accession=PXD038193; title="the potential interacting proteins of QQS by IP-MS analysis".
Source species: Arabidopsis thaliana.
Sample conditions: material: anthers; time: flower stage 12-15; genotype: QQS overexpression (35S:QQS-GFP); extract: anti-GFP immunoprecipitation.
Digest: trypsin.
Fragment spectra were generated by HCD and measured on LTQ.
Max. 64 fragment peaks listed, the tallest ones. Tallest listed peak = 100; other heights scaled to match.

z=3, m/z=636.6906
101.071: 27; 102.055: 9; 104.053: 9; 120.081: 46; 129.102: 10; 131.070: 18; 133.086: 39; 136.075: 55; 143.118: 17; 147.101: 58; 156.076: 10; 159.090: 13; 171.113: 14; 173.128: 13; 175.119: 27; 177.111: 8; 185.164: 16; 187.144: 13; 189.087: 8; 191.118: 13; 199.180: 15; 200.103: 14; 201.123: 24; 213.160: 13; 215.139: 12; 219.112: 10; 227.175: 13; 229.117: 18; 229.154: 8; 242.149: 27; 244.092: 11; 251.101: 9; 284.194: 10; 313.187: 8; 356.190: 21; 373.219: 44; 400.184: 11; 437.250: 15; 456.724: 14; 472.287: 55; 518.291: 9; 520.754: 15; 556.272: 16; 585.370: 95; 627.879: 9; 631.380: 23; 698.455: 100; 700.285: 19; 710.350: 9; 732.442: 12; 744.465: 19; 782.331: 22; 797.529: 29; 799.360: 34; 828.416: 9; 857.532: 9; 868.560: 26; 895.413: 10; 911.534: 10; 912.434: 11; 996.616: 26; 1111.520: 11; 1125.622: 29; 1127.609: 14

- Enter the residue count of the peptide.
  Number of residues: 17.

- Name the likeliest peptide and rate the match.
  1. IDQDNNVIQAVIIVPTR (prob. 99%)

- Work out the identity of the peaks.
  101.071 is immonium Q; 143.118 is int AV-CO; 171.113 is int AV; 175.119 is y1; 185.164 is int VI-CO; 199.180 is int II-CO; 200.103 is int QA; 201.123 is a2; 213.160 is int VI; 227.175 is int II; 229.117 is b2; 242.149 is int IQ; 244.092 is int DQ; 284.194 is int AVI; 313.187 is int IQA; 356.190 is y3-NH3; 373.219 is y3; 472.287 is y4; 585.370 is y5; 698.455 is y6; 700.285 is b6; 782.331 is b7-NH3; 797.529 is y7; 799.360 is b7; 868.560 is y8; 895.413 is b8-NH3; 912.434 is b8; 996.616 is y9; 1111.520 is b10

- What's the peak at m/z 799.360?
  The peak at m/z 799.360 comes from b7, that is, the first 7 residues (IDQDNNV), charge 1+.